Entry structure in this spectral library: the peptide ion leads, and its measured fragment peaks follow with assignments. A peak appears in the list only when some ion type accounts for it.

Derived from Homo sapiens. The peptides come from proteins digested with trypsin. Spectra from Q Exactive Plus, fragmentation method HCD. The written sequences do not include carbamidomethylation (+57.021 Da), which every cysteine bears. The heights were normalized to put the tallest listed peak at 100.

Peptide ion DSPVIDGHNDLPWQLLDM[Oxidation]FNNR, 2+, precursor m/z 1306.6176
282.109	18	b(3)-H2O
399.186	39	b(4)
403.203	14	y(3)
523.218	26	internal LDM[Oxidation]F
550.271	16	y(4)
633.310	38	y(5)-CH4SO
697.309	42	y(5)
748.340	16	y(6)-CH4SO
793.380	20	a(8)
812.334	24	y(6)
821.376	22	b(8)
861.418	14	y(7)-CH4SO
925.429	16	y(7)
935.425	21	b(9)
961.463	17	y(16)-CH4SO^2
974.498	19	y(8)-CH4SO
993.464	19	y(16)^2
1038.501	16	y(8)
1050.451	45	b(10)
1107.521	15	y(18)^2
1135.537	20	a(11)
1145.519	15	b(11)-H2O
1163.530	73	b(11)
1166.555	14	y(9)
1249.104	17	y(21)^2
1249.610	29	y(21)^2 isotope
1297.609	20	p-H2O^2
1298.111	40	p-NH3^2
1385.692	63	y(11)-CH4SO
1449.694	100	y(11)
1562.787	33	y(12)
1574.720	16	b(14)
1727.848	19	y(14)-CH4SO
1915.903	13	b(17)
2100.961	18	y(17)
Probability correct: 99%